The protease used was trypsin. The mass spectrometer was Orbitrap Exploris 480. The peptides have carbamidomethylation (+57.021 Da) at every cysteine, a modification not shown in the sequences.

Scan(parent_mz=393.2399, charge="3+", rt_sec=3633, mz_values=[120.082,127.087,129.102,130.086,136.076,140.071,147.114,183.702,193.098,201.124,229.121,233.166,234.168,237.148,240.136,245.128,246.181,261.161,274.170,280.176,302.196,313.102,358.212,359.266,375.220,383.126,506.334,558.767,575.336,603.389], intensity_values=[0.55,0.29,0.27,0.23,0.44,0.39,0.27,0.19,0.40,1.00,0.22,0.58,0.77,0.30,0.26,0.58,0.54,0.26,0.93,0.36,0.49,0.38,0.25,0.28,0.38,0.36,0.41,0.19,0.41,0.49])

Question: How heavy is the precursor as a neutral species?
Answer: 1176.698 Da, from (m/z − 1.00728) × 3.

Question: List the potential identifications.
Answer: GPLHGIPFIVK (confident, 99%)

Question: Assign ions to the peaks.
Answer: 147.11 -> y1, 246.18 -> y2, 359.27 -> y3, 506.33 -> y4, 603.39 -> y5, 302.20 -> y5^2, 575.34 -> b6, 129.10 -> y1-18, 130.09 -> y1-17, 127.09 -> a2, 358.21 -> IPF internal, 120.08 -> imm. F

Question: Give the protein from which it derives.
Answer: DNA, SC011 (AO090011000357, Q2U0P3, Aspergillus oryzae), residues 132 to 142.

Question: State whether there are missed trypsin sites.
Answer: None.

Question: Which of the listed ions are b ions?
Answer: b6.